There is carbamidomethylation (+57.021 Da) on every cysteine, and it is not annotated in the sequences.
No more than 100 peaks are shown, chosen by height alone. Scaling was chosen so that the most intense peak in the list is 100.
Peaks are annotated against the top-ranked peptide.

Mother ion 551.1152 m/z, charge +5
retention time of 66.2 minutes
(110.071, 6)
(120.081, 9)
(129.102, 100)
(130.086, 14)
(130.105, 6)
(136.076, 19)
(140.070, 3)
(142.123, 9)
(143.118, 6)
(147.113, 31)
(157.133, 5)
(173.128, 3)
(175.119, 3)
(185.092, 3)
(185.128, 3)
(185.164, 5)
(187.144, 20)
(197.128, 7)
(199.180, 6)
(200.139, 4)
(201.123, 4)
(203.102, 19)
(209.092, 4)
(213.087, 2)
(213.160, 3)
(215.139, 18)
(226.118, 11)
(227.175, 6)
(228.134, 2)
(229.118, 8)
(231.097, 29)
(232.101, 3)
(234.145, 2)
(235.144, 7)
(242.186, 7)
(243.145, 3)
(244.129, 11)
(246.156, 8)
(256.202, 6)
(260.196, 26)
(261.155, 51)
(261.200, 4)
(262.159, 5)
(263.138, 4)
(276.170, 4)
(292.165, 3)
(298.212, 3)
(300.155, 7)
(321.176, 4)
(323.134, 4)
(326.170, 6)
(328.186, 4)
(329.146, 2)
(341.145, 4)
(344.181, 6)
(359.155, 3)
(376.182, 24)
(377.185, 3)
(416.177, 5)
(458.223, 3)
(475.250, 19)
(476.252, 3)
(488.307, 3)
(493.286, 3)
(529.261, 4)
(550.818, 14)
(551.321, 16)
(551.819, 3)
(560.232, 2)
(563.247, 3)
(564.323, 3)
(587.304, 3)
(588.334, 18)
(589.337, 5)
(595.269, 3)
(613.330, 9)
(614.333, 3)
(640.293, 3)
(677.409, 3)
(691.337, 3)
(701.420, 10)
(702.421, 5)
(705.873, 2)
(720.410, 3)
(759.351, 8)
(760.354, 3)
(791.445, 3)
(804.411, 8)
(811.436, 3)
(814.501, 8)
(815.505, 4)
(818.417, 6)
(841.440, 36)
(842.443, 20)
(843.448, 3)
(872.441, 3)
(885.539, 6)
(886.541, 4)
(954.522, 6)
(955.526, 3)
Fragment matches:
147.113: y1
261.155: y2
376.182: y3
475.250: y4
588.334: y5
701.420: y6
814.501: y7
885.539: y8
215.139: b2
344.181: b3
872.441: b8
129.102: y1-H2O
130.086: y1-NH3
243.145: y2-H2O
244.129: y2-NH3
359.155: y3-NH3
458.223: y4-NH3
197.128: b2-H2O
326.170: b3-H2O
187.144: a2
298.212: ALI internal
328.186: LVN[Deamidated] internal
329.146: VN[Deamidated]N internal
416.177: KDGD internal
493.286: KNLH internal
110.071: imm(H)
120.081: imm(F)
130.105: y1-H2O 13C
262.159: y2 13C
377.185: y3 13C
476.252: y4 13C
589.337: y5 13C
702.421: y6 13C
815.505: y7 13C
886.541: y8 13C
Best candidate: ITEIKDGDFKNLKNLHALILVN[Deamidated]NK
Assignment confidence: 0.90
Alternative assignments: -
Modified residues: deamidation on N22 | Chemical formula: C124H207N33O37 | Measured neutral mass: 2750.540 Da

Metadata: Taxon: Homo sapiens. Conditions of this sample: clinical group: histologically normal; time: adult; material: rectum; extract: basic reversed-phase peptide fractionation; method: basic reversed-phase fractionation, LTQ Orbitrap Elite; fraction: 04. Digestion protease: trypsin. Ion dissociation was performed by HCD.